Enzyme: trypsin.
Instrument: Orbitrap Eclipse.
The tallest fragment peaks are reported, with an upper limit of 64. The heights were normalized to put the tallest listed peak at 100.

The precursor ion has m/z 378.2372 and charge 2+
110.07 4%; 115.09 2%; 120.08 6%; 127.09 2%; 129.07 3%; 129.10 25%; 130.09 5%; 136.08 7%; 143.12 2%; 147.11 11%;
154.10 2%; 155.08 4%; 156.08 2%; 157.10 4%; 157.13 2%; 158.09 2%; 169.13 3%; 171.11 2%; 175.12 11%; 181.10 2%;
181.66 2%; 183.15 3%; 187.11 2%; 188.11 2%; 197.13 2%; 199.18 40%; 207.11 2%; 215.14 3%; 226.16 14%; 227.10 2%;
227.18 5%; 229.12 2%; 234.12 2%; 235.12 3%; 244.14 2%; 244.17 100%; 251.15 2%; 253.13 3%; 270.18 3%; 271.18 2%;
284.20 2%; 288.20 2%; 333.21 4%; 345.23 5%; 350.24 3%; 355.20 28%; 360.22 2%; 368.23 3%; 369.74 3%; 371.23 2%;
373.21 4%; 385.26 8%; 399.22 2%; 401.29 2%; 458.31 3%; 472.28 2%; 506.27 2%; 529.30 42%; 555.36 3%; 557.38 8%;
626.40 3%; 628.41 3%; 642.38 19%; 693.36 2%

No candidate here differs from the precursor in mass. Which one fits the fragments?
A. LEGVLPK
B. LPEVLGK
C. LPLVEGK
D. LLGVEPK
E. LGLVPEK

Candidate D, LLGVEPK. b and y ions matched in the spectrum: 4 for A, 2 for B, 2 for C, 8 for D and 6 for E.

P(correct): 99%
Identified fragments:
ion	m/z
y1-H2O	129.10
y1-NH3	130.09
LG-CO internal	143.12
y1	147.11
GV internal	157.10
LG internal	171.11
a2	199.18
y2-H2O	226.16
EP internal	227.10
b2	227.18
VE internal	229.12
y2	244.17
LGV internal	270.18
b3	284.20
y3-H2O	355.20
y3	373.21
LGVE internal	399.22
y4	472.28
y5	529.30
y6	642.38